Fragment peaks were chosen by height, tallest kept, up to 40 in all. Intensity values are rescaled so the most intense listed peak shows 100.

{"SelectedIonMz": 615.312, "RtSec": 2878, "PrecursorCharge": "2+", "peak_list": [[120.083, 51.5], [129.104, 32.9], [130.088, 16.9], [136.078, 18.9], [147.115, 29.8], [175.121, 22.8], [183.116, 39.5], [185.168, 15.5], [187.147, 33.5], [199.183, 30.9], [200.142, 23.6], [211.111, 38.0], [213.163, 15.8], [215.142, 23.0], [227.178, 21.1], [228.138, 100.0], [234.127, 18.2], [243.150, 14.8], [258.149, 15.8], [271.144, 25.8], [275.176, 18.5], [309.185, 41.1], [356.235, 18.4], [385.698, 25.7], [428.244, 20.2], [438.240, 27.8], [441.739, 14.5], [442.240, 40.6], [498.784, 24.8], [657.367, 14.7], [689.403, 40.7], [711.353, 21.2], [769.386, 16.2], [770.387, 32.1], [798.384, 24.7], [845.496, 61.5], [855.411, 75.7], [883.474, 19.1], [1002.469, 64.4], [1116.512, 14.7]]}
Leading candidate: LNFGSSWYQK
ID confidence: 0.99
Elemental formula: C58H80N14O16
Calculated monoisotopic mass: 1228.5877 Da
Explained intensity: 48%
Bonds covered: 8 of 9
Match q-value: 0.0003
Protein match: Nuclease SbcCD subunit D (sbcD, A0A2X0QUS5)
Assigned peaks:
228.14: b2
855.41: y7
1002.47: y8
120.08: F immonium
211.11: b2-NH3
129.10: y1-H2O
147.12: y1
438.24: y3
798.38: y6
200.14: a2
711.35: y5
136.08: Y immonium
275.18: y2
130.09: y1-NH3
258.15: y2-NH3
1116.51: y9

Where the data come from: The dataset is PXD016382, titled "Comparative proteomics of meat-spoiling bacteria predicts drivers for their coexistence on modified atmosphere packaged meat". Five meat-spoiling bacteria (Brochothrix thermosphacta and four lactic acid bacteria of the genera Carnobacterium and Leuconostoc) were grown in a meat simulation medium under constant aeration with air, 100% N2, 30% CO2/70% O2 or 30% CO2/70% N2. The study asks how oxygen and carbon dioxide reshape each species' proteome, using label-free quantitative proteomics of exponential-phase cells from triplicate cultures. Experimental condition: material: bacterial cells; medium: meat simulation medium; time: exponential growth phase. enzyme=trypsin. Precursors were fragmented using HCD; instrument: Q Exactive HF-X.